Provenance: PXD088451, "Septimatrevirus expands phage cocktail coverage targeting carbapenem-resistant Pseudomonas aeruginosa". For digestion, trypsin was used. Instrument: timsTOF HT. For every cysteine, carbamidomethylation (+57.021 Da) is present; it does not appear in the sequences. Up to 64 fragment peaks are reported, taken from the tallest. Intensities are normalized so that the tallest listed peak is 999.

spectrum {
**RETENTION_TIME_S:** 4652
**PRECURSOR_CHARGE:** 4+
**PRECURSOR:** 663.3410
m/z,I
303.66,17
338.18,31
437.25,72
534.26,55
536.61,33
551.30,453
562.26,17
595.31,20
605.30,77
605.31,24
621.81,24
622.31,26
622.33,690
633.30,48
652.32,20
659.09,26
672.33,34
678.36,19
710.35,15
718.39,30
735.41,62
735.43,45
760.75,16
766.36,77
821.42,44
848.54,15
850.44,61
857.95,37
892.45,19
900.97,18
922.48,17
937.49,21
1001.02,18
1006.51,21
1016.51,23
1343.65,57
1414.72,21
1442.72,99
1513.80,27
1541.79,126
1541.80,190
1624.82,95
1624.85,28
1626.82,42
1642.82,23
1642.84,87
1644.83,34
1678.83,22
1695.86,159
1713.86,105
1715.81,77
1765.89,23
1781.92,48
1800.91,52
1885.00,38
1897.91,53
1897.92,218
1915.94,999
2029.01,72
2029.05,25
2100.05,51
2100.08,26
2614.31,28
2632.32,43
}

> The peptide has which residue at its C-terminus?
Arginine, symbol R.

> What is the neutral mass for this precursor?
Result 2649.335 Da; calc: (m/z − 1.00728) × 4.

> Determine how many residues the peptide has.
Residues: 23.

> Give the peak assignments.
  437.25 y3 +YVR
  551.30 y4 +N
  622.33 y5 +A
  735.41 y6 +I
  850.44 y7 +D
  937.49 y8 +S
  1885.00 y17
  338.18 b3 +SLH
  652.32 b5 +WQ
  766.36 b6 +N
  1343.65 b11
  672.33 b11++
  1442.72 b12 +V
  1541.79 b13 +V
  1642.84 b14 +T
  1713.86 b15 +A
  1800.91 b16 +S
  1915.94 b17 +D
  2029.01 b18 +I
  2100.05 b19 +A
  534.26 y4-NH3
  605.30 y5-NH3
  718.39 y6-NH3
  821.42 y15-NH3++
  1624.82 b14-H2O
  1695.86 b15-H2O
  892.45 b16-NH3++
  1897.92 b17-H2O
  1006.51 b18-NH3++
  1414.72 a12
  1513.80 a13
  659.09 precursor-NH3++++

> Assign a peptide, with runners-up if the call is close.
SLHWQNPEITHVVTASDIANYVR
Estimated confidence: 99%

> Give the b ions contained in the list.
b3, b5, b6, b11, b12, b13, b14, b15, b16, b17, b18 and b19.